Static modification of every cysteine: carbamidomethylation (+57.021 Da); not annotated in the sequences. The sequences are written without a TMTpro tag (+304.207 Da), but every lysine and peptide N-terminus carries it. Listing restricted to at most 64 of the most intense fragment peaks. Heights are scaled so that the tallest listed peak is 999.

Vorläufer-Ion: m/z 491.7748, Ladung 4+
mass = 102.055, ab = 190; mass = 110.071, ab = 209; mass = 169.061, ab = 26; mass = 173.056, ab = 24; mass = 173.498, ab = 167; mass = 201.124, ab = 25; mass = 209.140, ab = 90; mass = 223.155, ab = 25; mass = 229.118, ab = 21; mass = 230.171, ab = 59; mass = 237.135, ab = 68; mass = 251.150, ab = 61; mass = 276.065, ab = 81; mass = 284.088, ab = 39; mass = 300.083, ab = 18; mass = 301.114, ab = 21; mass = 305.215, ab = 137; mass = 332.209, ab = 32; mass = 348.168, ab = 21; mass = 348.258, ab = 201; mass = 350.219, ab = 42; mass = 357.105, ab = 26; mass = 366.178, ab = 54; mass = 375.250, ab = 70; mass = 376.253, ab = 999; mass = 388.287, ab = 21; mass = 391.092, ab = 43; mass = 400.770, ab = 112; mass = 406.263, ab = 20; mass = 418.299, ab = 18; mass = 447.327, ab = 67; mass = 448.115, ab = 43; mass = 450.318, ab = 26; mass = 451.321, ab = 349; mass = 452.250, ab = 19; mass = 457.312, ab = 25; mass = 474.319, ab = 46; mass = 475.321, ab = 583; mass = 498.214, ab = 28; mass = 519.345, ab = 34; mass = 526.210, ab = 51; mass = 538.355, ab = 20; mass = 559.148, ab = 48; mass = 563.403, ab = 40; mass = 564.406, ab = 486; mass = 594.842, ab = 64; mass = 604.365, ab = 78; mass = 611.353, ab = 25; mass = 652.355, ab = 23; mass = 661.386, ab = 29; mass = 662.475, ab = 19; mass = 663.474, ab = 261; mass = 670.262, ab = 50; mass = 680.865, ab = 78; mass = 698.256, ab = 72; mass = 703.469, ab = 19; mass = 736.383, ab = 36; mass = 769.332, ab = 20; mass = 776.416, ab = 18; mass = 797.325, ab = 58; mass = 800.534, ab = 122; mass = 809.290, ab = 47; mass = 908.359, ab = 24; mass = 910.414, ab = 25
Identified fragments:
b1: 376.253
b2: 475.321
y2: 564.406
y1: 451.321
y3: 663.474
imm H: 110.071
a1: 348.258
imm E: 102.055
tag ion: 305.215
y4: 800.534
y4++: 400.770
int HV-CO: 209.140
int DC: 276.065
y9++: 680.865
b3: 604.365
int HV: 237.135
a2: 447.327
y7++: 594.842
int IH: 251.150
int DIH: 366.178
int CDIH: 526.210
int GDCD: 448.115
int DCD: 391.092
int IHV: 350.219
y10-H2O++: 736.383
b4: 661.386
int IH-CO: 223.155
y5++: 457.312
int VE-CO: 201.124
int GD: 173.056
y8++: 652.355
int VE: 229.118
b5: 776.416
Putative peptide: AVEGDCDIHVLK (confidence 99%)
Modifications: only the fixed ones
Precursor mass error: +0.4 ppm
Intensity explained: 80%
Precursor neutral mass: 1963.070 Da
Termini: one end was not made by the enzyme
Residues the ladder does not order: C6-D7

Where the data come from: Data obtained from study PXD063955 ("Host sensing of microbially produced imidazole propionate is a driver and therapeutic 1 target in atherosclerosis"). Organism(s): Mus musculus. Protease for the digest: trypsin. Data were collected with HCD fragmentation on Orbitrap Fusion.